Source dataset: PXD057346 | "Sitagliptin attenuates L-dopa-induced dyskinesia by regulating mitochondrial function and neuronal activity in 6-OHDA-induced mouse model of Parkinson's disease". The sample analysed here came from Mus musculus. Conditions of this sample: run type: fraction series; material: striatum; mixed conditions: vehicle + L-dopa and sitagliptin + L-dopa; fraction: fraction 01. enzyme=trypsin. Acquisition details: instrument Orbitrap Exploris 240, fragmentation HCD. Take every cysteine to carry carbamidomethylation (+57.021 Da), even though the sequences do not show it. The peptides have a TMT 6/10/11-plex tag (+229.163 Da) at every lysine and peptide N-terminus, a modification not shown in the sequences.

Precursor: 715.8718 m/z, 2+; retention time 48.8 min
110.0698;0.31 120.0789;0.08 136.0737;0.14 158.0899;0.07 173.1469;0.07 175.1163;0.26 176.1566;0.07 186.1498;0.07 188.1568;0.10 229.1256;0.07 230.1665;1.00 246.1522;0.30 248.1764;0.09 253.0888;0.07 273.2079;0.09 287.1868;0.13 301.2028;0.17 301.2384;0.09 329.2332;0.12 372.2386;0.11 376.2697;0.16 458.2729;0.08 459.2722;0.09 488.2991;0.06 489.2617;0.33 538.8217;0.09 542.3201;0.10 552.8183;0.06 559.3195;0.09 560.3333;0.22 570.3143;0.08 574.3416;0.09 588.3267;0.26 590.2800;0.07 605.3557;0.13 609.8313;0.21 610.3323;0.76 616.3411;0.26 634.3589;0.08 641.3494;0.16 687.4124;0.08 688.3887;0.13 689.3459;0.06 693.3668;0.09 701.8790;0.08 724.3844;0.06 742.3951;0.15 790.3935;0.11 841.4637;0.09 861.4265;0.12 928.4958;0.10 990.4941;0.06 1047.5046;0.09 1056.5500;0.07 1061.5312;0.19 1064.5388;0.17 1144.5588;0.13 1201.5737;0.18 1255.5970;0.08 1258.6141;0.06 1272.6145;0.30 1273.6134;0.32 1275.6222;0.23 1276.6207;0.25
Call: GPWATVSAGEAR (prob. 0.99)
PTMs: only the fixed ones | Elemental formula: C60[13C]4H100N17[15N]O19 | Precursor error: -15.8 ppm | Bond coverage: 10 of 11 | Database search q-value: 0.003 | Protein: Acetylcholinesterase (Ache, P21836) | Organism: Mus musculus | Observed mass: 1429.729 Da | Cleavage: one end was not made by the enzyme | Order not shown by the fragments: A8-G9
Peak assignments: 175.1163 (y1), 246.1522 (y2), 590.2800 (y6), 689.3459 (y7), 790.3935 (y8), 861.4265 (y9), 1047.5046 (y10), 1144.5588 (y11), 287.1868 (b1), 570.3143 (b3), 641.3494 (b4), 742.3951 (b5), 841.4637 (b6), 928.4958 (b7), 1056.5500 (b9), 158.0899 (y1-NH3), 229.1256 (y2-NH3), 724.3844 (b5-H2O), 542.3201 (a3), 230.1665 (cleaved tag)